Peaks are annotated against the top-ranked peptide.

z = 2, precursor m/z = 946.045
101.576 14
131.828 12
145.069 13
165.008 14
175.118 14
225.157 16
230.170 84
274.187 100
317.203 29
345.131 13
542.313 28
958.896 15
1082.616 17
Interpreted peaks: y_1+ 175.118; y_2+ 274.187; y_10+ 1082.616; b_1+ 317.203; b_3+ 542.313; whole tag 230.170
Possible sequences:
- [+229.1629]-SPQAPVPTTVPVVDVR: 0.90
PTMs: a TMT 6/10/11-plex tag on the N-terminus; Elemental formula: C82[13C]4H144N21[15N]O25; Calculated mass: 1890.0778 Da; Bond coverage: 5 of 15; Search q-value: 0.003; Specificity: one end was not made by the enzyme; Order not fixed by the main ion series: P2-Q3, A4-V6, P7-D14

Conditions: Species of origin: Homo sapiens. Experimental condition: material: lysate mix of HEK293, K-562, HepG2 cells and placenta; method: kinobeads pull-down, TMT labelled. Proteins were subjected to digestion with trypsin.